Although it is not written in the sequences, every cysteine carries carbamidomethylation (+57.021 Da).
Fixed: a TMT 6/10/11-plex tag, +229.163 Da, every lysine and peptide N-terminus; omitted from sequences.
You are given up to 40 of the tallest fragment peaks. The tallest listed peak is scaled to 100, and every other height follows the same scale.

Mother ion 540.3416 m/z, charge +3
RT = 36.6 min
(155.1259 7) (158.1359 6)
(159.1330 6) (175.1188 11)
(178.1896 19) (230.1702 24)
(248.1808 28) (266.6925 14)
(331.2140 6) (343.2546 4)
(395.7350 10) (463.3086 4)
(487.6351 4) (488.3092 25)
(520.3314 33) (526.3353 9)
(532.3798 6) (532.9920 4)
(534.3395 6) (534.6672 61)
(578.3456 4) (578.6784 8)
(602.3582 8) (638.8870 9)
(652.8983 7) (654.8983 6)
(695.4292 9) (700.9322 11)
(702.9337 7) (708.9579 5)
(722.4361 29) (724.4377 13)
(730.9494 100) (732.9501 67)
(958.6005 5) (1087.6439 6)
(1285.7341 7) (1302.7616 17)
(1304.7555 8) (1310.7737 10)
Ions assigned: 175.1188 = y1; 532.3798 = y2; 266.6925 = y2(2+); 331.2140 = y3(2+); 395.7350 = y4(2+); 638.8870 = y6(2+); 343.2546 = b1; 958.6005 = b4; 1087.6439 = b5; 534.3395 = prec-H2O(3+); 534.6672 = prec-NH3(3+); 230.1702 = tag ion
Top candidate: IKEEEKR - 85%; alternatively LKEEEKR - 15%
These differ only by I and L, which have the same mass.
Modified residues: only the fixed ones | Calculated monoisotopic mass: 1618.0022 Da | Mass error: +0.5 ppm | Stretches of unproven order: K2-E3

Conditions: Species: Homo sapiens. Protease used: trypsin. Instrument: Q Exactive, HCD.